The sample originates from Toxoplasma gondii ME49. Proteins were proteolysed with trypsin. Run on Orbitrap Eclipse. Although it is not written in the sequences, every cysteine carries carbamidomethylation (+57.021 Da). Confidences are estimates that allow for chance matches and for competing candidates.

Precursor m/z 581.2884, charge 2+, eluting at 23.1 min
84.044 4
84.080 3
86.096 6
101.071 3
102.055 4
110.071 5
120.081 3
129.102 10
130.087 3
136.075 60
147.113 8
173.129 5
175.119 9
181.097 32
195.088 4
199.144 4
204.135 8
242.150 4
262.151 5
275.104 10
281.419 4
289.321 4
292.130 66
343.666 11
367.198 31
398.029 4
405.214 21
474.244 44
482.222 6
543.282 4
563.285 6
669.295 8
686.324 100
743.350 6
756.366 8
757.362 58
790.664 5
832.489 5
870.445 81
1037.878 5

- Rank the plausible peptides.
  YQLAPDGQNR (prob. 0.99)

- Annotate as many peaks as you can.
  [(84.044, "imm. Q-NH3"), (86.096, "imm. L/I"), (101.071, "imm. Q"), (136.075, "imm. Y"), (175.119, "y1"), (242.150, "int. QL"), (275.104, "b2-NH3"), (292.130, "b2"), (343.666, "y6^2"), (405.214, "b3"), (474.244, "y4"), (669.295, "y6-NH3"), (686.324, "y6"), (757.362, "y7"), (870.445, "y8")]

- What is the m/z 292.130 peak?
  Ion: b2. m/z: 292.130. Corresponds to the first 2 residues (YQ), charge 1+.

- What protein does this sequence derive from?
  Dipeptidyl peptidase 1 (CPC2, A0A125YLA1), residues 163 to 172.

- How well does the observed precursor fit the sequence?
  Calc. m/z 581.2860, error +4.1 ppm.